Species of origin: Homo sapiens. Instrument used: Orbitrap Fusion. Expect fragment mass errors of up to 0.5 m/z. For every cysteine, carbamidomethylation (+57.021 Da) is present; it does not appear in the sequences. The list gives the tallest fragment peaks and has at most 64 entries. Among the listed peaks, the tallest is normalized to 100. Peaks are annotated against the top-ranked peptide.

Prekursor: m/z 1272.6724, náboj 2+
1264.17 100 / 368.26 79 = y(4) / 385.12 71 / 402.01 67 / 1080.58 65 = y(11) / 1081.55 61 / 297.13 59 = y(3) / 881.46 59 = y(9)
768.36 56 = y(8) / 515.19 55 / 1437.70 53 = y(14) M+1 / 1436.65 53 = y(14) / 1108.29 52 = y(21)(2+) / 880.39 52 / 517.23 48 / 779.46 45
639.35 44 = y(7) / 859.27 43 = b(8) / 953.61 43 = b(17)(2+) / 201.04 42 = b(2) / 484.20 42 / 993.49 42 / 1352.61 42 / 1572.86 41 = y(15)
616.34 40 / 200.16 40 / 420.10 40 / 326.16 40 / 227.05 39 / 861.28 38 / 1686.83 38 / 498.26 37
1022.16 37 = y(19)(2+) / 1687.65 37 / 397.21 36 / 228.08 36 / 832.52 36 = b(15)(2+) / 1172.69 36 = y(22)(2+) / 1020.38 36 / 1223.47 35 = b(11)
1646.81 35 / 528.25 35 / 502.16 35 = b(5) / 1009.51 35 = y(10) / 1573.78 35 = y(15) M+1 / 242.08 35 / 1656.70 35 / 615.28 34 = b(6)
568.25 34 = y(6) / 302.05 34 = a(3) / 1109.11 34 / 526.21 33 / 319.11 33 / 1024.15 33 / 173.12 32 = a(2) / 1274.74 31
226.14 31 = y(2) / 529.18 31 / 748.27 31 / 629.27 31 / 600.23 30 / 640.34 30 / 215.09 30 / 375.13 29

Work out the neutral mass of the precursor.
The neutral mass is 2543.330 Da, from (m/z − 1.00728) × 2.

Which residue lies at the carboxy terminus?
Lysine [K].

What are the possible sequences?
SLEGDLEDLK[+8.0142]DQIAQLEASLAAAK[+8.0142] - 0.99

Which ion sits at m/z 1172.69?
m/z 1172.69 is assigned as y(22)(2+), that is, the last 22 residues (EGDLEDLKDQIAQLEASLAAAK), charge 2+.

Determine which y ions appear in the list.
y2, y3, y4, y6, y7, y8, y9, y10, y11, y14, y15, y19, y21 and y22.

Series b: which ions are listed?
b2, b5, b6, b8, b11, b15 and b17.